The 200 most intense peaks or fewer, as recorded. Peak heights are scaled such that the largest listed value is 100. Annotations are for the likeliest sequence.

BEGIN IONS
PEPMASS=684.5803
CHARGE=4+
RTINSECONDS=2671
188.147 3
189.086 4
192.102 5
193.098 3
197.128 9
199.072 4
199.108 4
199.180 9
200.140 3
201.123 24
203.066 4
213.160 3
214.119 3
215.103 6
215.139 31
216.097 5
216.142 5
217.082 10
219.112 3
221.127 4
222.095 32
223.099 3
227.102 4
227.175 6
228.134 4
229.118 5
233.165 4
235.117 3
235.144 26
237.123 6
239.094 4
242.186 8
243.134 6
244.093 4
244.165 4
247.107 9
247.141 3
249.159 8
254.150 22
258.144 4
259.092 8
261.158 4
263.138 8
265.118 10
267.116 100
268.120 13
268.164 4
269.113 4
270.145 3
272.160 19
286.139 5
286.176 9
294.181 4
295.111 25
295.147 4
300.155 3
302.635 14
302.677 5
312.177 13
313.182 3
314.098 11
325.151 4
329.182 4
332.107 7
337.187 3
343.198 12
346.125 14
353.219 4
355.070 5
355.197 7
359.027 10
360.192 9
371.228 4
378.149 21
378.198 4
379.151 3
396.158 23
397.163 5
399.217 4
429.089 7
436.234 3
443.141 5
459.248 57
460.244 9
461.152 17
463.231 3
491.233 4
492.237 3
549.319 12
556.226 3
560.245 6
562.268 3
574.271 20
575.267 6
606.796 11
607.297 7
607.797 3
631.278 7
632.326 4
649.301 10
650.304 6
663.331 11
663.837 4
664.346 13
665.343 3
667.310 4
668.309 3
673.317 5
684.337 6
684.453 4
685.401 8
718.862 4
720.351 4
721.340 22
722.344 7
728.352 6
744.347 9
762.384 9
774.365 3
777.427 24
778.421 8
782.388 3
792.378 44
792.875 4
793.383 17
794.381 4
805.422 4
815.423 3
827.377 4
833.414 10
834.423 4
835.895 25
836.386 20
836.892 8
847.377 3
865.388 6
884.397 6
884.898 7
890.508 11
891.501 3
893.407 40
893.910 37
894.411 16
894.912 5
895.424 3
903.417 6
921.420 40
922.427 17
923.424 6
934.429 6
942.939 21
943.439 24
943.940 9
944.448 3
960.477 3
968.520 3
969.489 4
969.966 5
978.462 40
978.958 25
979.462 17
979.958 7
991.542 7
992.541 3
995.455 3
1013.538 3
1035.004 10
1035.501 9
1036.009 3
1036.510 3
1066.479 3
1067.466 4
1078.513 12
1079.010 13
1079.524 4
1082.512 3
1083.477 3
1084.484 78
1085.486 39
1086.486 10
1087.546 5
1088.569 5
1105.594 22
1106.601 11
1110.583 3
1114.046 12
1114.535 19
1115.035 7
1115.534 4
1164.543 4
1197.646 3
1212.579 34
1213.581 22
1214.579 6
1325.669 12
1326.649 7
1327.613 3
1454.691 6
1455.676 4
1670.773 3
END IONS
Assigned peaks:
y2 +HR	312.177
y3 +F	459.248
y4 +D	574.271
y5 +F	721.340
y6 +A	792.378
y7 +E	921.420
y8 +Y	1084.484
y9 +K	1212.579
y9 2+	606.796
y10 +L	1325.669
y10 2+	663.331
y11 +E	1454.691
y13 +SE	1670.773
y13 2+	835.895
y14 2+ +D	893.407
y15 2+ +V	942.939
y16 2+ +A	978.462
y17 2+ +L	1035.004
y18 2+ +S	1078.513
y19 2+ +A	1114.046
b2 +MY	295.111
b3 +T	396.158
b6 +LAS	667.310
y2-NH3	295.147
y6-H2O	774.365
y7-H2O	903.417
y8-H2O	1066.479
y8-NH3	1067.466
y13-NH3 2+	827.377
y14-H2O 2+	884.397
y15-NH3 2+	934.429
b3-H2O	378.149
b4-H2O	491.233
b5-H2O	562.268
b6-H2O	649.301
b7-H2O	762.384
b8-H2O	833.414
a2	267.116
SE-CO internal	189.086
TL-H2O internal	197.128
SE-H2O internal	199.072
SL internal	201.123
DS internal	203.066
VD internal	215.103
TL internal	215.139
SE internal	217.082
AF internal	219.112
YT-CO internal	237.123
LK internal	242.186
EL internal	243.134
YT-H2O internal	247.107
LAS-H2O internal	254.150
EE internal	259.092
YT internal	265.118
TLA-H2O internal	268.164
LAS internal	272.160
AVD internal	286.139
TLA internal	286.176
DSE-H2O internal	314.098
DSE internal	332.107
ASLA internal	343.198
SEE internal	346.125
ELK-H2O internal	353.219
ELK internal	371.228
DSEE internal	461.152
TL internal 13C	216.142
a2 13C	268.120
y2 13C	313.182
b3-H2O 13C	379.151
b3 13C	397.163
y9 2+ 13C	607.297
y9 2+ 13C2	607.797
b6-H2O 13C	650.304
y10 2+ 13C	663.837
y5 13C	722.344
y6 13C	793.383
y6 13C2	794.381
b8-H2O 13C	834.423
y14-H2O 2+ 13C	884.898
y14 2+ 13C	893.910
y14 2+ 13C2	894.411
y14 2+ 13C3	894.912
y7 13C	922.427
y7 13C2	923.424
y15 2+ 13C	943.439
y15 2+ 13C2	943.940
y15 2+ 13C3	944.448
y16 2+ 13C	978.958
y16 2+ 13C2	979.462
y16 2+ 13C3	979.958
y17 2+ 13C	1035.501
y17 2+ 13C2	1036.009
y17 2+ 13C3	1036.510
y18 2+ 13C	1079.010
y8 13C	1085.486
y8 13C2	1086.486
y9 13C	1213.581
y9 13C2	1214.579
Top candidate: MYTLASLAVDSEELKYEAFDFHR
Confidence: near certain
Not ruled out: n/a
PTMs: none
Formula: C124H183N29O39S
Calculated mass: 2734.2949 Da
Precursor error: -1.0 ppm
Matched intensity: 69%
Protein match: Phosphatidylinositol-3-phosphatase SAC1 (EmuJ_001151400, A0A068YNK7)
Residues: 347-369
Order not fixed by the main ion series: M1-Y2, S11-E12, H22-R23

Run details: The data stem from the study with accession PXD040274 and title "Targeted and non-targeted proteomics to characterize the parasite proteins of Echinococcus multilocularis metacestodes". Species: Echinococcus multilocularis. Sample conditions: material: metacestode vesicle tissue; method: nanoLC C18, Q Exactive, data-dependent label-free. The sample was digested using trypsin. Fragmentation was carried out by HCD.